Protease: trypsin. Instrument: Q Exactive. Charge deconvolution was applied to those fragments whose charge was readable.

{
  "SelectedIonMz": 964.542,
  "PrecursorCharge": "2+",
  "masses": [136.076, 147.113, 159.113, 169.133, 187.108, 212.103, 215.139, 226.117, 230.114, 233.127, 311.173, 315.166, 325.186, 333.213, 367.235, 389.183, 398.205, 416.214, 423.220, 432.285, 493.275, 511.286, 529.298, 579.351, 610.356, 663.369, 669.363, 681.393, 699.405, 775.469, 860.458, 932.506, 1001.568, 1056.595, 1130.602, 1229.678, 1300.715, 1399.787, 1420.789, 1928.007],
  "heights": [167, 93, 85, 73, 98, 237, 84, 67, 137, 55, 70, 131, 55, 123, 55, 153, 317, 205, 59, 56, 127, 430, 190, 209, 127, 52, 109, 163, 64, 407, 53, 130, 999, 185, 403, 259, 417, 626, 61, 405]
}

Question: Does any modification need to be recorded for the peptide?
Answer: No, none.

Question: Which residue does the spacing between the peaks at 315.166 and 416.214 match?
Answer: A gap of 101.048 fits threonine (T), residue mass 101.048.

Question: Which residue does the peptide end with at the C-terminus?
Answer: Residue: lysine (K).

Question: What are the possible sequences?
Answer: SVQTLVAVEPEPVFVSVK (firm)

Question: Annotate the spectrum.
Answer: 147.113 (y1) | 333.213 (y3) | 432.285 (y4) | 579.351 (y5) | 775.469 (y7) | 1001.568 (y9) | 1130.602 (y10) | 1229.678 (y11) | 1300.715 (y12) | 1399.787 (y13) | 187.108 (b2) | 315.166 (b3) | 416.214 (b4) | 529.298 (b5) | 699.405 (b7) | 398.205 (b4-H2O) | 511.286 (b5-H2O) | 610.356 (b6-H2O) | 681.393 (b7-H2O) | 159.113 (a2) | 212.103 (QT-H2O internal) | 215.139 (TL internal) | 230.114 (QT internal) | 669.363 (PEPVFV internal)

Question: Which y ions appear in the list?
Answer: y1, y3, y4, y5, y7, y9, y10, y11, y12 and y13.

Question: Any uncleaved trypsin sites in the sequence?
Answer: None present.

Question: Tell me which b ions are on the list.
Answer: b2, b3, b4, b5 and b7.